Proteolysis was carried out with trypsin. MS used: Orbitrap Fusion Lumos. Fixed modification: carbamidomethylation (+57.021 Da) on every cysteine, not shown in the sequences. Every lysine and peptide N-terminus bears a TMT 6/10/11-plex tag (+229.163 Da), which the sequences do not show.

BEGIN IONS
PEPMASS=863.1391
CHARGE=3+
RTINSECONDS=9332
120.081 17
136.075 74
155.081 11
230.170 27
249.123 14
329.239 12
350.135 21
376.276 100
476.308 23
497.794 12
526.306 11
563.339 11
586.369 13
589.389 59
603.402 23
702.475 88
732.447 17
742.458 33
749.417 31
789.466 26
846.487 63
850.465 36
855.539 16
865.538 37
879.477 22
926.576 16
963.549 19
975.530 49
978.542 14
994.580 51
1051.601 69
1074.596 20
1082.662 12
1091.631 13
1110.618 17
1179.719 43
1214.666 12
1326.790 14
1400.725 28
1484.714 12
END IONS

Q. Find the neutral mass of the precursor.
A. 2586.395 Da, from (m/z − 1.00728) × 3.

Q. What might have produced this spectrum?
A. VFLIYEGYEGLVEGGENIK
Certainty: 99%
Not ruled out: none found

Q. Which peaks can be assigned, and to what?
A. 376.276 (y1), 702.475 (b4), 136.075 (Y immonium), 1051.601 (b7), 846.487 (y6), 589.389 (b3), 994.580 (b6), 975.530 (y7), 865.538 (b5), 1400.725 (b10), 230.170 (intact tag), 789.466 (y5), 476.308 (b2), 603.402 (y3), 350.135 (internal YEG), 1074.596 (y8), 120.081 (F immonium), 732.447 (y4), 1214.666 (b8), 329.239 (b1)

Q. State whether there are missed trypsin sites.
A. The peptide contains none.

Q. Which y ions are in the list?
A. y1, y3, y4, y5, y6, y7 and y8.

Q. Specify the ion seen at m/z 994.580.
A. The signal at m/z 994.580 is annotated b6: the first 6 residues (VFLIYE), charge 1+.

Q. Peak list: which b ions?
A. b1, b2, b3, b4, b5, b6, b7, b8 and b10.